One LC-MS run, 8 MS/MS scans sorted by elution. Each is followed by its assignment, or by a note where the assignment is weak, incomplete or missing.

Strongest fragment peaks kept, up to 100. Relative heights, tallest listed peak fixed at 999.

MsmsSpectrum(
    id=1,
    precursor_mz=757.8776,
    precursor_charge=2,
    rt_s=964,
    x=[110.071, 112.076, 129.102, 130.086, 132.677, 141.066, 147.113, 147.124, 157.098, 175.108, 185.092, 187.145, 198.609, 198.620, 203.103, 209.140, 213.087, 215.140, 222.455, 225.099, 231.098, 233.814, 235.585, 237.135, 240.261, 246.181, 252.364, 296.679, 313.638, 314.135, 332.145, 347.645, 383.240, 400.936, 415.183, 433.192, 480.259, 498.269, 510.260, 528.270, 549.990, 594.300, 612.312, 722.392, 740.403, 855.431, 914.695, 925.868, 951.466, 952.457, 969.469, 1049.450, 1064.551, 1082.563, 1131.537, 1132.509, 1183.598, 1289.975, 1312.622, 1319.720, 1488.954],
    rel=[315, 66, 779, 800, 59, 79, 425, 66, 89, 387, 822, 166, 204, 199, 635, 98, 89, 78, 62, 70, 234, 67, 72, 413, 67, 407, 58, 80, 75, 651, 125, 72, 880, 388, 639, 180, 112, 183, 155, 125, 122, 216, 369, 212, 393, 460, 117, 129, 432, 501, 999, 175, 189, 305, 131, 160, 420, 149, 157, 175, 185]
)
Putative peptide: TTERNKTSSSEFK
Assignment confidence: about even, 45%
Runners-up: nothing close
Measured neutral mass: 1513.741 Da
Matched peaks: y1-H2O+ (129.102) | y1-NH3+ (130.086) | y1+ (147.113) | a2+ (175.108) | b2-H2O+ (185.092) | b2+ (203.103) | b3-H2O+ (314.135) | b3+ (332.145) | y4+ (510.260) | y10+ (1183.598)

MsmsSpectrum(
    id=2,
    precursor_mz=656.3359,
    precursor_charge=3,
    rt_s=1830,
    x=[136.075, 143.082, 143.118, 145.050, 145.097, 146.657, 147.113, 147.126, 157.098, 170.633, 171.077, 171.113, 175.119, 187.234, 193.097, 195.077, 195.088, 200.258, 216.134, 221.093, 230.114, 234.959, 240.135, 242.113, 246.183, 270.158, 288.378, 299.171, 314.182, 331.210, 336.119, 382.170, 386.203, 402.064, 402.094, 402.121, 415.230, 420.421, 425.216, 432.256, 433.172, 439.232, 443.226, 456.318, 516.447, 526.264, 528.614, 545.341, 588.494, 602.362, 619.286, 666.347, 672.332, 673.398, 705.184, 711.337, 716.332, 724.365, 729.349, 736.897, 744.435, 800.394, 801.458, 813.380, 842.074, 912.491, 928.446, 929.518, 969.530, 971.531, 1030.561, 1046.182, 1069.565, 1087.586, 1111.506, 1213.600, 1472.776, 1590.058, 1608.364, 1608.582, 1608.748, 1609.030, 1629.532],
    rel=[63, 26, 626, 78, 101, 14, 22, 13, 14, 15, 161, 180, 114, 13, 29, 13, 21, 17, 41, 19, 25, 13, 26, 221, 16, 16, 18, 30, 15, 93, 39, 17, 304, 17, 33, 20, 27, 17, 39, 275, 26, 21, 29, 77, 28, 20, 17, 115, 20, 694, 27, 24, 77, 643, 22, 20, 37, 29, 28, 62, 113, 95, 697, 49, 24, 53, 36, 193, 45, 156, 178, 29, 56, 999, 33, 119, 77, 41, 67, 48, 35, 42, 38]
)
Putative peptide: unidentified
Measured neutral mass: 1965.986 Da

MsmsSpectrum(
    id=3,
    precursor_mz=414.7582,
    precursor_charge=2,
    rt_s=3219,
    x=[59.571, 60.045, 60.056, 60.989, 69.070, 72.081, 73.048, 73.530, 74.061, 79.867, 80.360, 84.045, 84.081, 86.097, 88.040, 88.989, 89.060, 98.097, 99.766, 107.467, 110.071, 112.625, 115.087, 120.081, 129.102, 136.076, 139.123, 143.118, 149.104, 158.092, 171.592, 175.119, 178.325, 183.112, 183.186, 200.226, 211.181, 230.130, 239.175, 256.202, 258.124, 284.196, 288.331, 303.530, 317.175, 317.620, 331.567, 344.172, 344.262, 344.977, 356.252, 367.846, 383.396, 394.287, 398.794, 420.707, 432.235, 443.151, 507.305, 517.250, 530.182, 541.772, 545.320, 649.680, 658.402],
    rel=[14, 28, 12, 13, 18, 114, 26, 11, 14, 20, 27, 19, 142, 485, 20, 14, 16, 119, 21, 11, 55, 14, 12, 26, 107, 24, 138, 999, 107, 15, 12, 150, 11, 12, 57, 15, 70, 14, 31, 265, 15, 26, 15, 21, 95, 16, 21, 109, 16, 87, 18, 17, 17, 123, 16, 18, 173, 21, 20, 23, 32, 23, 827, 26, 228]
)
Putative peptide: no reliable match
Measured neutral mass: 827.502 Da

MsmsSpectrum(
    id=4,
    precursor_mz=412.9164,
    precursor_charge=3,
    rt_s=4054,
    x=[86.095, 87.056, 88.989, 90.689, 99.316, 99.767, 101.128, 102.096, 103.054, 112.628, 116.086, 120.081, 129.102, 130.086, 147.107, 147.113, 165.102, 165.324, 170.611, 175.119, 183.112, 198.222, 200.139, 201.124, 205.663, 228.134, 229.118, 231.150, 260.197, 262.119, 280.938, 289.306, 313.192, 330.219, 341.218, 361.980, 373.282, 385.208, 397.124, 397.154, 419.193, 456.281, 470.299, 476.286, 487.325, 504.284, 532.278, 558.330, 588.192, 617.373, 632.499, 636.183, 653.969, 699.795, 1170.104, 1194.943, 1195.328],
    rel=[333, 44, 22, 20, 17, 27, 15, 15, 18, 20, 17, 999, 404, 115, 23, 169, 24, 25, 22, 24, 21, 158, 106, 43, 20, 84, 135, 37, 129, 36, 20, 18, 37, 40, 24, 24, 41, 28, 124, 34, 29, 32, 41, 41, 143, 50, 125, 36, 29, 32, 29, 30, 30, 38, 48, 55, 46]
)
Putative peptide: VKIDFFNLLK
Assignment confidence: highly likely, 95%
Runners-up: nothing close
Measured neutral mass: 1235.727 Da
Matched peaks: imm. L/I (86.095) | imm. N (87.056) | imm. F (120.081) | y1-H2O+ (129.102) | y1-NH3+ (130.086) | y1+ (147.113) | int(NL-CO) (200.139) | int(ID-CO) (201.124) | int(NL) (228.134) | int(ID) (229.118) | y2+ (260.197) | int(FN) (262.119) | int(NLL) (341.218) | y3+ (373.282) | b4+ (456.281) | y4-NH3+ (470.299) | y4+ (487.325) | int(KIDF) (504.284)

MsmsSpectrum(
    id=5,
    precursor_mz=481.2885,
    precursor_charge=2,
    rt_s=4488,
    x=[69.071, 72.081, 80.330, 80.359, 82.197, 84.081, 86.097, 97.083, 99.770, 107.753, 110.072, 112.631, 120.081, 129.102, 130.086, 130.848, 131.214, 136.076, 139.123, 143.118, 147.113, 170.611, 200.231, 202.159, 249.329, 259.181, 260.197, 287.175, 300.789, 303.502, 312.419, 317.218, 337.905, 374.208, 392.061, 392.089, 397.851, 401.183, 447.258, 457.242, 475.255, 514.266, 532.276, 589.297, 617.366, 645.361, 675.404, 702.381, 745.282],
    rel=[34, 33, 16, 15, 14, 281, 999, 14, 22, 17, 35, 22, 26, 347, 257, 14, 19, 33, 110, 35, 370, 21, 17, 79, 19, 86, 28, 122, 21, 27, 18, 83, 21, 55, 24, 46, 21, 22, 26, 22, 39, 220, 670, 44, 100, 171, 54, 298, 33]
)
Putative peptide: unidentified
Measured neutral mass: 960.562 Da

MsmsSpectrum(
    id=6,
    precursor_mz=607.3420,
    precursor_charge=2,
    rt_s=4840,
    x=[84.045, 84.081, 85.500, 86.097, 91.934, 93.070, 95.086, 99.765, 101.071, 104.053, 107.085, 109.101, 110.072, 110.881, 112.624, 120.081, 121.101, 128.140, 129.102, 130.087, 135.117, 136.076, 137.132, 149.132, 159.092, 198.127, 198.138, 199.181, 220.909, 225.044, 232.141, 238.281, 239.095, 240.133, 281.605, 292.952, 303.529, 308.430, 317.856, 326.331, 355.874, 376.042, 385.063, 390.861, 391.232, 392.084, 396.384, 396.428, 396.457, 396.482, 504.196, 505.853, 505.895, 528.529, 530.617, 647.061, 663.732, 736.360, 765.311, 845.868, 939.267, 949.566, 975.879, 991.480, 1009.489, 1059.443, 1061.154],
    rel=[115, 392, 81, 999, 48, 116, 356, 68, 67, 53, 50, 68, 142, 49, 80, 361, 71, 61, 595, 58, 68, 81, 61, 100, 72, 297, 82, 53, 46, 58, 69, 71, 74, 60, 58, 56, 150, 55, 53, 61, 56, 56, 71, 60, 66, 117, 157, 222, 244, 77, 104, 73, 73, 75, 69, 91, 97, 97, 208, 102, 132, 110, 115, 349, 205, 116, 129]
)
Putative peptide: unknown
Measured neutral mass: 1212.669 Da

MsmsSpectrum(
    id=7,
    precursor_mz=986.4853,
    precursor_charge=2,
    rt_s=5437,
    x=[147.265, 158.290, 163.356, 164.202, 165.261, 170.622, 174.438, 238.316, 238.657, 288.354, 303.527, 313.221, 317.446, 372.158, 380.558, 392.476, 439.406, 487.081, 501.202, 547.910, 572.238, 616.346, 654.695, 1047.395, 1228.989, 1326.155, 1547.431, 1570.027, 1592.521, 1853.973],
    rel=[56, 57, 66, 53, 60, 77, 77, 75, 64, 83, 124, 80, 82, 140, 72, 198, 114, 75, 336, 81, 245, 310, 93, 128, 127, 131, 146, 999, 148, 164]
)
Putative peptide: no confident match
Measured neutral mass: 1970.956 Da

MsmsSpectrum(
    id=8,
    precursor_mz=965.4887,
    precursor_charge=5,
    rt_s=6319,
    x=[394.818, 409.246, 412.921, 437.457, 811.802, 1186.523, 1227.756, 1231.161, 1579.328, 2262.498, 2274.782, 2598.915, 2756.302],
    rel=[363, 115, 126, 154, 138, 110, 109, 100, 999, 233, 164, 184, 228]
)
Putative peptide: no reliable match
Measured neutral mass: 4822.407 Da

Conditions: Origin (species): Schistosoma mansoni. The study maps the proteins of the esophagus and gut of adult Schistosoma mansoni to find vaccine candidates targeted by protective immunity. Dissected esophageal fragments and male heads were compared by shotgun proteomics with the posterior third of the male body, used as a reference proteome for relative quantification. Protein cleavage by trypsin.